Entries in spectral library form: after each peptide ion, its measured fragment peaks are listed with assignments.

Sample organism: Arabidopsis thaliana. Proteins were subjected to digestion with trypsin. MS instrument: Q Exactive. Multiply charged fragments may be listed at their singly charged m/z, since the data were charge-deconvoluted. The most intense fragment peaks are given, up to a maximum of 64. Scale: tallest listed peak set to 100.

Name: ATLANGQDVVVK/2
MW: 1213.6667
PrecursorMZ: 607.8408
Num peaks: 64
120.080 41
129.102 7 y(1)-H2O
130.086 4 y(1)-NH3
136.075 5
145.096 7 a(2)
147.112 19 y(1)
155.081 15 b(2)-H2O
166.052 3
173.091 17 b(2)
175.118 6
185.128 6 int. LA
187.143 7 int. TL-CO
215.138 4 int. TL
217.081 6
219.148 68
225.041 21
239.093 26
246.180 5 y(2)
247.143 27
249.122 7
253.084 19
261.155 9
268.164 52 b(3)-H2O
277.117 6
284.195 7
286.175 8 b(3)
299.060 19
306.110 5
314.170 4 int. DVV
324.120 6
339.200 3 b(4)-H2O
340.457 3
345.247 9 y(3)
357.211 6 b(4)
389.213 4
416.189 4
416.261 7
453.202 5
463.205 3
463.242 8
474.620 3
559.339 5 y(5)
592.895 3
598.812 6
666.419 4
716.366 6
744.421 55 y(7)
752.351 5
787.403 7
839.384 55
841.438 18 y(8)-NH3
858.463 88 y(8)
902.425 6
912.471 17 y(9)-NH3
914.448 4
929.500 100 y(9)
950.410 12
954.405 7
959.449 16
968.428 78
1042.585 20 y(10)
1116.497 6
1118.485 4
1202.439 4
Confidence: 99%

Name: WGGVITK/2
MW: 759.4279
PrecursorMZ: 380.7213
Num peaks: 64
120.080 22
129.102 31 y(1)-H2O
130.086 11 y(1)-NH3
136.075 2
141.065 3
141.102 14
143.117 2
147.112 14 y(1)
159.076 15
159.091 7 imm(W)
159.112 8
170.060 3
173.128 3
175.118 10
184.126 2
185.164 5
186.123 3
187.070 5
187.086 2
187.107 2
197.128 3
201.123 6
207.112 6
214.118 8
219.148 19
230.148 2 y(2)-H2O
244.164 18
245.127 2
247.143 2
248.159 19 y(2)
255.144 7
260.196 9
272.173 17
274.118 2
284.102 5
297.063 8
300.170 5
301.128 13 b(3)
302.675 14
315.200 3
347.227 5
360.222 4
361.244 8 y(3)
400.197 6 b(4)
428.249 5
434.197 2
443.123 2
460.312 18 y(4)
461.269 29
507.294 2
513.313 66
517.332 7 y(5)
519.285 11
525.311 3
549.264 5
559.352 4
573.395 10
575.314 11
585.344 9
604.344 11
629.333 2
647.347 100
660.380 19
759.463 17
Confidence: 99%